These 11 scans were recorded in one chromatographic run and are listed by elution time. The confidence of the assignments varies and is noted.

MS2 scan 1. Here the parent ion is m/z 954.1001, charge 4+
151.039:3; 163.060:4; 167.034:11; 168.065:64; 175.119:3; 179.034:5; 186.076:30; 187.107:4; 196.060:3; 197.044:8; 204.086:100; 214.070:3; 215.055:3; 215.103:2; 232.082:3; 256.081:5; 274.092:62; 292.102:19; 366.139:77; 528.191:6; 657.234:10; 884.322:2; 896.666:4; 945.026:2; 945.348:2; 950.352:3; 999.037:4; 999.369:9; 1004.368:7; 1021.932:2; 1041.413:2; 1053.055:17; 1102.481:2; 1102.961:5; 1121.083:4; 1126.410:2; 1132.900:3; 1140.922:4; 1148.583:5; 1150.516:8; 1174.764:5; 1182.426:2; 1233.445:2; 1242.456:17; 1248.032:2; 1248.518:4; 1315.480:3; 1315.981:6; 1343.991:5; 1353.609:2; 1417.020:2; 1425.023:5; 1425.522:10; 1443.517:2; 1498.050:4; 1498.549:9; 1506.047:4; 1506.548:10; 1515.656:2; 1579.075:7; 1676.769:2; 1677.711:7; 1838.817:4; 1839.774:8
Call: DVEC[Carbamidomethyl]GEGHFC[Carbamidomethyl]HDN[Glycan:HexNAc3Hex3Fuc1NeuAc1]QTC[Carbamidomethyl]C[Carbamidomethyl]R
Assignment confidence: 0.90
Mods: carbamidomethylation on C4, carbamidomethylation on C10, an N-glycan of composition HexNAc3Hex3Fuc1NeuAc1 on N13, carbamidomethylation on C16 and carbamidomethylation on C17
Ions assigned: 175.119 y1+, 215.103 b2+, 884.322 b8+, 1443.517 b12+, 1425.522 b12-H2O+, 187.107 a2+, 168.065 oxonium HexNAc-2H2O, 186.076 oxonium HexNAc-H2O, 204.086 oxonium HexNAc, 274.092 oxonium NeuAc-H2O, 292.102 oxonium NeuAc, 366.139 oxonium HexHexNAc, 528.191 oxonium Hex2HexNAc, 657.234 oxonium HexHexNAcNeuAc, 945.026 Y2+Fuc+++, 950.352 Y3+++, 1004.368 Y4+++, 1140.922 Y0++, 1242.456 Y1++, 1315.480 Y1+Fuc++, 1343.991 Y2++, 1417.020 Y2+Fuc++, 1425.023 Y3++, 1506.047 Y4++, 1315.981 Y1+Fuc++ isotope, 1506.548 Y4++ isotope

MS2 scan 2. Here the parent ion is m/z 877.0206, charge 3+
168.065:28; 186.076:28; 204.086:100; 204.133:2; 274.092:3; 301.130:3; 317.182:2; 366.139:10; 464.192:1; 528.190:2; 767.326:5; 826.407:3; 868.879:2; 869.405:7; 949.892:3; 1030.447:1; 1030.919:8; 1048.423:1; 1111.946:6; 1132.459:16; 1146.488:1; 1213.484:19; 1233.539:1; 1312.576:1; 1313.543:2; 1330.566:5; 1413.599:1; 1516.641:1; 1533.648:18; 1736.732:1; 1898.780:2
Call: YHYN[Glycan:HexNAc4Hex3]GTFEDGK
Assignment confidence: 0.90
Mods: an N-glycan of composition HexNAc4Hex3 on N4
Ions assigned: 204.133 y2+, 1030.447 y9+, 301.130 b2+, 464.192 b3+, 168.065 oxonium HexNAc-2H2O, 186.076 oxonium HexNAc-H2O, 204.086 oxonium HexNAc, 366.139 oxonium HexHexNAc, 528.190 oxonium Hex2HexNAc, 767.326 Y1++, 868.879 Y2++, 949.892 Y3++, 1030.919 Y4++, 1111.946 Y5++, 1330.566 Y0+, 1533.648 Y1+, 1736.732 Y2+, 1898.780 Y3+

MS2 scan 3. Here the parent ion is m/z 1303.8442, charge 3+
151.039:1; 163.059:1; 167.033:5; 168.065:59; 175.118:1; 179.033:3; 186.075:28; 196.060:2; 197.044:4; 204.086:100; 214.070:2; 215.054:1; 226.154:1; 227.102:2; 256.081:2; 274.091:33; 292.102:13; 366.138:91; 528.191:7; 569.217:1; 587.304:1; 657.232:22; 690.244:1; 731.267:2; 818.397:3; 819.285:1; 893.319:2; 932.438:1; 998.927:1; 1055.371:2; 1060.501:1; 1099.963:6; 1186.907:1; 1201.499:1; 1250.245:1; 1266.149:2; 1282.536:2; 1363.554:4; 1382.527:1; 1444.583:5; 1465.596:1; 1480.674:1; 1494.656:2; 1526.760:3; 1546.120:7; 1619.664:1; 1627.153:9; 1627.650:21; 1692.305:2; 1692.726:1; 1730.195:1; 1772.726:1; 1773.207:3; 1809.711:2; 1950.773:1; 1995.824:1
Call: unassigned

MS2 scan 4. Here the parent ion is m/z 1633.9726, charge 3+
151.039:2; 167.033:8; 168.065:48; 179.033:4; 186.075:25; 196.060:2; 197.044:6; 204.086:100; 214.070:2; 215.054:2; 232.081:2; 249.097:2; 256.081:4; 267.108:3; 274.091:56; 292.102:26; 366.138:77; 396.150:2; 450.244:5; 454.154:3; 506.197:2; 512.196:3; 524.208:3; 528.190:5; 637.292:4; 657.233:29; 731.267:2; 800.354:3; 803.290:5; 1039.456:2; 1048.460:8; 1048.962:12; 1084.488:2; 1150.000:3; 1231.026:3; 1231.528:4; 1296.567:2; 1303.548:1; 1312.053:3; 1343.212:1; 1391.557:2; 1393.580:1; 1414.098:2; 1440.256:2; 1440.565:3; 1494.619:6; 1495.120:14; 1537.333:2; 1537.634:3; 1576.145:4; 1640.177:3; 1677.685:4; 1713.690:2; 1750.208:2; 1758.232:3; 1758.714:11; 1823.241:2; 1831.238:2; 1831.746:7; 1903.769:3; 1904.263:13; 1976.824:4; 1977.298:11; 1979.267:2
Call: EHEGAIYPDN[Glycan:HexNAc5Hex6Fuc1NeuAc3]TTDFQR
Assignment confidence: 0.90
Mods: an N-glycan of composition HexNAc5Hex6Fuc1NeuAc3 on N10
Ions assigned: 450.244 y3+, 267.108 b2+, 396.150 b3+, 524.208 b5+, 637.292 b6+, 800.354 b7+, 249.097 b2-H2O+, 506.197 b5-H2O+, 168.065 oxonium HexNAc-2H2O, 186.075 oxonium HexNAc-H2O, 204.086 oxonium HexNAc, 274.091 oxonium NeuAc-H2O, 292.102 oxonium NeuAc, 366.138 oxonium HexHexNAc, 512.196 oxonium HexHexNAcFuc, 528.190 oxonium Hex2HexNAc, 657.233 oxonium HexHexNAcNeuAc, 1048.460 Y1++, 1150.000 Y2++, 1231.026 Y3++, 1312.053 Y4++, 1048.962 Y1++ isotope, 1231.528 Y3++ isotope

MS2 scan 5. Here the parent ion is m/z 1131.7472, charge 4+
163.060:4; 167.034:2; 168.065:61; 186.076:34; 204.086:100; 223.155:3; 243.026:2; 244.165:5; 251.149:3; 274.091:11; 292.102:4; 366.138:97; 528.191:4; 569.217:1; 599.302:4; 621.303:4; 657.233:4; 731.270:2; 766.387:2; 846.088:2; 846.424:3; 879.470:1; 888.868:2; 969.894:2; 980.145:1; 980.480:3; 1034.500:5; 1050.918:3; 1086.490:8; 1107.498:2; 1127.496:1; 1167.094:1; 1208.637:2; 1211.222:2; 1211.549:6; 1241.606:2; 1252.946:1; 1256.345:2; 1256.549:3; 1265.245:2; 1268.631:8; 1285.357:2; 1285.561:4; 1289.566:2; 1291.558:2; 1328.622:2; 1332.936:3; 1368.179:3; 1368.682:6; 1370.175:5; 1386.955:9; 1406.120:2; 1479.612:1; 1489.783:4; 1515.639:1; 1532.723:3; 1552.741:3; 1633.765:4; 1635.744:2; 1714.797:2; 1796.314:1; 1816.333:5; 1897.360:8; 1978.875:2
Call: HIWSLEISNKPNVSEPEEPK plus an N-glycan near 2191 Da; its composition is open
Assignment confidence: 0.90
Ions assigned: 244.165 y2+, 599.302 y5+, 251.149 b2+, 766.387 b6+, 879.470 b7+, 1208.637 b10+, 223.155 a2+, 168.065 oxonium HexNAc-2H2O, 186.076 oxonium HexNAc-H2O, 204.086 oxonium HexNAc, 366.138 oxonium HexHexNAc, 528.191 oxonium Hex2HexNAc, 846.088 Y1+++, 1167.094 Y0++, 1268.631 Y1++, 1370.175 Y2++, 846.424 Y1+++ isotope

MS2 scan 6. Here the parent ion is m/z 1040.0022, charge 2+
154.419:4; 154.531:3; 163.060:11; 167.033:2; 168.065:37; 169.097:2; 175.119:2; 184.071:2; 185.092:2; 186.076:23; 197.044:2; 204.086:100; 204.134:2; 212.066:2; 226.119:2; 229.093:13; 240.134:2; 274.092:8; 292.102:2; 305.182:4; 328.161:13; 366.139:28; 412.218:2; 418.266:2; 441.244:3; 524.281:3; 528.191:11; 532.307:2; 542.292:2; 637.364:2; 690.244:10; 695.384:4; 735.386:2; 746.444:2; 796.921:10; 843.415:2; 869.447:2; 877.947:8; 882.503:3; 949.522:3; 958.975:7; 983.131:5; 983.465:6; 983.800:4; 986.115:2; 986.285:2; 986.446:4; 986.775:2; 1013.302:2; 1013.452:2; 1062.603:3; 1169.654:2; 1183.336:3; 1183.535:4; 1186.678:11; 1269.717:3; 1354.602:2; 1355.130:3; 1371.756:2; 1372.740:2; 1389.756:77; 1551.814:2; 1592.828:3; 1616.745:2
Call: NNVITLNITGK with an N-glycan of about 892 Da, composition not settled
Assignment confidence: 0.90
Ions assigned: 204.134 y2+, 305.182 y3+, 418.266 y4+, 532.307 y5+, 746.444 y7+, 229.093 b2+, 328.161 b3+, 441.244 b4+, 542.292 b5+, 882.503 b8+, 212.066 b2-NH3+, 524.281 b5-H2O+, 637.364 b6-H2O+, 168.065 oxonium HexNAc-2H2O, 186.076 oxonium HexNAc-H2O, 204.086 oxonium HexNAc, 366.139 oxonium HexHexNAc, 528.191 oxonium Hex2HexNAc, 695.384 Y1++, 796.921 Y2++, 877.947 Y3++, 958.975 Y4++, 1186.678 Y0+, 1389.756 Y1+, 1592.828 Y2+

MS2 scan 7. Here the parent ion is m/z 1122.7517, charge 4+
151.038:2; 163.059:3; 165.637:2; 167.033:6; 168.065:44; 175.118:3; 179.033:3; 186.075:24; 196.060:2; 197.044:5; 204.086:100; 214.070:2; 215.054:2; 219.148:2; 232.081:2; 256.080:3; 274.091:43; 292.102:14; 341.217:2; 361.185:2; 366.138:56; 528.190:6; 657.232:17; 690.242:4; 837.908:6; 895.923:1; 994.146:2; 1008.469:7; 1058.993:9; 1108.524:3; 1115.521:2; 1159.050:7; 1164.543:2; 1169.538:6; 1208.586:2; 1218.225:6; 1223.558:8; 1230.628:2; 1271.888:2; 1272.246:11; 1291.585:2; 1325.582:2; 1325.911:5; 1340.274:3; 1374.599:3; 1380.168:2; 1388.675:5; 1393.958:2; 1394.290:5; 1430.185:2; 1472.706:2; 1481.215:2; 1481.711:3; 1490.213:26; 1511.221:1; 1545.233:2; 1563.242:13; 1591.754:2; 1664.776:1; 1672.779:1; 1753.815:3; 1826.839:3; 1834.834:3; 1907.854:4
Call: FVNVTVTPEDQC[Carbamidomethyl]RPNNVC[Carbamidomethyl]TGVLTR, glycosylated (about 1712 Da of glycan, composition uncertain)
Assignment confidence: 0.90
Ions assigned: 175.118 y1+, 1230.628 y11+, 837.908 y14++, 1008.469 y17++, 1058.993 y18++, 1108.524 y19++, 1159.050 y20++, 1208.586 y21++, 361.185 b3+, 219.148 a2+, 168.065 oxonium HexNAc-2H2O, 186.075 oxonium HexNAc-H2O, 204.086 oxonium HexNAc, 366.138 oxonium HexHexNAc, 528.190 oxonium Hex2HexNAc, 1115.521 Y3+++, 1169.538 Y4+++, 1223.558 Y5+++, 1388.675 Y0++, 1490.213 Y1++, 1563.242 Y1+Fuc++, 1591.754 Y2++, 1664.776 Y2+Fuc++, 1672.779 Y3++, 1753.815 Y4++, 1834.834 Y5++

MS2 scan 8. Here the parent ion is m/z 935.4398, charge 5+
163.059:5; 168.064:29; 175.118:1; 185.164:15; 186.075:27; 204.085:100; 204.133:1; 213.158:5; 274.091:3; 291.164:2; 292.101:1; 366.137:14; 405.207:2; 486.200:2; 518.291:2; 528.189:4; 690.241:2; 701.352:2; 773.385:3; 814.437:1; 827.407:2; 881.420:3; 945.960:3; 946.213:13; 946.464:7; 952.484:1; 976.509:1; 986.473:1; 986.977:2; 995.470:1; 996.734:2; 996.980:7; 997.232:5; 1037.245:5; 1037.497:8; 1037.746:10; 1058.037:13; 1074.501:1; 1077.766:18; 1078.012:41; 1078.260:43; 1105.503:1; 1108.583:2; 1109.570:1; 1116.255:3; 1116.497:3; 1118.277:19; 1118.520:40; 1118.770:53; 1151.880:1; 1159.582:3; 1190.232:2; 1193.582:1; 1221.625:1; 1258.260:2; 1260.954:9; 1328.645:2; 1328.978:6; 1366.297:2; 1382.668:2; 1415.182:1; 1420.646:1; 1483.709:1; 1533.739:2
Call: no peptide assigned

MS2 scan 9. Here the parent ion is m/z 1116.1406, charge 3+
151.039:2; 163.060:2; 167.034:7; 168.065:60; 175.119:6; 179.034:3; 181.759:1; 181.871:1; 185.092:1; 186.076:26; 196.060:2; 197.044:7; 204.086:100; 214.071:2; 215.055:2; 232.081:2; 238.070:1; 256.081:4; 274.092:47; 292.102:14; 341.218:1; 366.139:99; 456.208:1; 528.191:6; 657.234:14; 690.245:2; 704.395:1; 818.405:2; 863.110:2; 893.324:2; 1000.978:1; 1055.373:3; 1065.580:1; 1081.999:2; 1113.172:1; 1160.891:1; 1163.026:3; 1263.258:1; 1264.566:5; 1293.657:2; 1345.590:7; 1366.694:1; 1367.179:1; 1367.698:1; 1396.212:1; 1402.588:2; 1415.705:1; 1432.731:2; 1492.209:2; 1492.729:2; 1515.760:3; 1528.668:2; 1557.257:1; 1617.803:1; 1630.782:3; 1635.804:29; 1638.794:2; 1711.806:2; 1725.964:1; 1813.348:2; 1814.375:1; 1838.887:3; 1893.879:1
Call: none found

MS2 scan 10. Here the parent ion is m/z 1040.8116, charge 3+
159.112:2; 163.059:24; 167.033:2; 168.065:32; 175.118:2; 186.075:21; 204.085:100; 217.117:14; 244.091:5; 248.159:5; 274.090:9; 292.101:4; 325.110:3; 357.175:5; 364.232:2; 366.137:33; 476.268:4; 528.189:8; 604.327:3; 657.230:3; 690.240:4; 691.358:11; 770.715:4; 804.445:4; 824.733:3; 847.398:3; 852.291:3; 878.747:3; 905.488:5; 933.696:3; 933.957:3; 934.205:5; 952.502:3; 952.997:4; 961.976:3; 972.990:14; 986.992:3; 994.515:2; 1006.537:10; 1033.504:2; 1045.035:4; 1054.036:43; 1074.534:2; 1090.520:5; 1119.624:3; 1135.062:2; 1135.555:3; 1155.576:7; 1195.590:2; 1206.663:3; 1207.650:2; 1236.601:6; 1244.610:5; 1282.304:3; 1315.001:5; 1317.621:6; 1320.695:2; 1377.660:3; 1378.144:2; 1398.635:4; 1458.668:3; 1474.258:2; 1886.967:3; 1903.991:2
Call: QDILNNSLTTLSQDITK carrying about 1216 Da of N-glycan of unsettled composition
Assignment confidence: 0.90
Ions assigned: 248.159 y2+, 476.268 y4+, 604.327 y5+, 691.358 y6+, 804.445 y7+, 905.488 y8+, 1006.537 y9+, 1119.624 y10+, 1320.695 y12+, 244.091 b2+, 357.175 b3+, 168.065 oxonium HexNAc-2H2O, 186.075 oxonium HexNAc-H2O, 204.085 oxonium HexNAc, 366.137 oxonium HexHexNAc, 528.189 oxonium Hex2HexNAc, 770.715 Y2+++, 824.733 Y3+++, 878.747 Y4+++, 952.502 Y0++, 1054.036 Y1++, 1155.576 Y2++, 1236.601 Y3++, 1317.621 Y4++, 1903.991 Y0+, 952.997 Y0++ isotope

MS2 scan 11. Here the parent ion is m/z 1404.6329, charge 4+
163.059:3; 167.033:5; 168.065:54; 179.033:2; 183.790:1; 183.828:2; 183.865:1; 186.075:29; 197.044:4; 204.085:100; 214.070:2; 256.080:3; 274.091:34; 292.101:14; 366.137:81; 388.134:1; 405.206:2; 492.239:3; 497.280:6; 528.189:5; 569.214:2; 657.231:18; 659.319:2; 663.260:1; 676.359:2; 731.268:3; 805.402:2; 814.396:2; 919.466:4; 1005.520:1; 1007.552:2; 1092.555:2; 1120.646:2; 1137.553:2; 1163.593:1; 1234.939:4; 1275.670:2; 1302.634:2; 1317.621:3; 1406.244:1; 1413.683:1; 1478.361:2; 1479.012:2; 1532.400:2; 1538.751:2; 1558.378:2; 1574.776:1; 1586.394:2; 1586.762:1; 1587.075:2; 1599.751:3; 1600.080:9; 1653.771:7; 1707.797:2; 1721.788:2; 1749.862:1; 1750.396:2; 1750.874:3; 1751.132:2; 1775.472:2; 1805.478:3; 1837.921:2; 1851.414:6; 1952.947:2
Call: LLLSQLDSHPSHSAVVN[Glycan:HexNAc5Hex5NeuAc1]WTSYASSIEALSSGNK
Assignment confidence: 0.90
Mods: an N-glycan of composition HexNAc5Hex5NeuAc1 on N17
Ions assigned: 405.206 y4+, 492.239 y5+, 676.359 y7+, 805.402 y8+, 1005.520 y10+, 1092.555 y11+, 1163.593 y12+, 1413.683 y14+, 1007.552 b9+, 1538.751 b29-H2O++, 168.065 oxonium HexNAc-2H2O, 186.075 oxonium HexNAc-H2O, 204.085 oxonium HexNAc, 274.091 oxonium NeuAc-H2O, 292.101 oxonium NeuAc, 366.137 oxonium HexHexNAc, 528.189 oxonium Hex2HexNAc, 657.231 oxonium HexHexNAcNeuAc, 1749.862 Y0++, 1851.414 Y1++, 1952.947 Y2++

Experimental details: The protein sample was treated with trypsin for digestion. Which fragmentation method? HCD.